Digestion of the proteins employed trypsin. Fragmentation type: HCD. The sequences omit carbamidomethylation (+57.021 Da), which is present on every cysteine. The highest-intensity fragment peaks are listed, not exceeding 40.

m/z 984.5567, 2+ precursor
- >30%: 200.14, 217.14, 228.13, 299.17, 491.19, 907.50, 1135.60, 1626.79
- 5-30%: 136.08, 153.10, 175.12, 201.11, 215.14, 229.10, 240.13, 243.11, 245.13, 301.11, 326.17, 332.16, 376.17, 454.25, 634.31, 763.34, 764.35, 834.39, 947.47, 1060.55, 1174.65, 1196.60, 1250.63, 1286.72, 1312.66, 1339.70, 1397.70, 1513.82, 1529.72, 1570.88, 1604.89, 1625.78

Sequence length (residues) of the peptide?
19 amino acid residues.

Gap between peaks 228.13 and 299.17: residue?
Measured gap 71.04 versus residue mass 71.04: a match to alanine (A).

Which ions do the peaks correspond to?
b3 at 299.17, b2 at 228.13, a2 at 200.14, y15 at 1570.88, y7 at 834.39, y8 at 947.47, y9 at 1060.55, y11 at 1286.72, y14 at 1513.82, y5 at 634.31, y6 at 763.34

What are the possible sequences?
NIAVGGGLLLLLAETQEEK, probability 0.99
Probably mixed in: MIVPMFDPMPPLYYVR (2+, m/z 985.00): y1 at 175.12, b2 at 245.13, y7 at 907.50, y9 at 1135.60, y10 at 1250.63, y11 at 1397.70, y13 at 1625.78